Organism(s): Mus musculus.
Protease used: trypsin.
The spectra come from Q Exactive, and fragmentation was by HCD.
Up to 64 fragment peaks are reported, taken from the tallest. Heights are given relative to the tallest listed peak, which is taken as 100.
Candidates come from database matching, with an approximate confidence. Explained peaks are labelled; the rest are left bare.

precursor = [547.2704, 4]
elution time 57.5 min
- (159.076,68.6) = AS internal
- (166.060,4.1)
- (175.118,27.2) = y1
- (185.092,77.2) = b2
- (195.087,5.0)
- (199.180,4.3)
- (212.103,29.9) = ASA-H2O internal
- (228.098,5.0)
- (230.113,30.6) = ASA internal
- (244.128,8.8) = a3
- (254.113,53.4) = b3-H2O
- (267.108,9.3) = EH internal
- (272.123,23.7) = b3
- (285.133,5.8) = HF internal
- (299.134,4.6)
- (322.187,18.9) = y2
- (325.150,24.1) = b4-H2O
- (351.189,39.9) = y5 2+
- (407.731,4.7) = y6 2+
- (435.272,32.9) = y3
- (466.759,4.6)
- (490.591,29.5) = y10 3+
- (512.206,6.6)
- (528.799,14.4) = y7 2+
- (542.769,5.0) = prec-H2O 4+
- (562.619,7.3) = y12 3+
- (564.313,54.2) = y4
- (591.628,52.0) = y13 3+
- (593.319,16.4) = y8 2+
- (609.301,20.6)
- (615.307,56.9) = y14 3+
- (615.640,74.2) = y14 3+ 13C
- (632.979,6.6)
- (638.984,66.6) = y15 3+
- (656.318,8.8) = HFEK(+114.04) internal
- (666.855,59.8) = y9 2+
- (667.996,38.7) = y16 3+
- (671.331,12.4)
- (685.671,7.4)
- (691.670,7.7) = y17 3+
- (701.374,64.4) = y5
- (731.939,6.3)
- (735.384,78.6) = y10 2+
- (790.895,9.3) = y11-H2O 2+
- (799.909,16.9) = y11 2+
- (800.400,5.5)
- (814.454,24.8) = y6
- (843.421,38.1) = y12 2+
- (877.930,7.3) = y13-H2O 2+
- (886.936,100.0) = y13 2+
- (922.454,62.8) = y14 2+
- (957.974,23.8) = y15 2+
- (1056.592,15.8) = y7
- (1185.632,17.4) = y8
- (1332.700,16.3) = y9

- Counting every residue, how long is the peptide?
  It contains 18 residues.

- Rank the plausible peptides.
  (+42.01)-AASAASSEHFEK(+114.04)LHEIFR
Confidence: 99%
Runners-up: -

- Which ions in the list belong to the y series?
  y1, y2, y3, y4, y5, y6, y7, y8, y9, y10, y11, y12, y13, y14, y15, y16 and y17.

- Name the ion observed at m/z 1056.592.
  m/z 1056.592 is identified as y7, representing the last 7 residues (KLHEIFR), charge 1+.

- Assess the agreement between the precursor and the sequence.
  The error is -1.2 ppm relative to the theoretical m/z of 547.2711.

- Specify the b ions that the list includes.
  b2 and b3.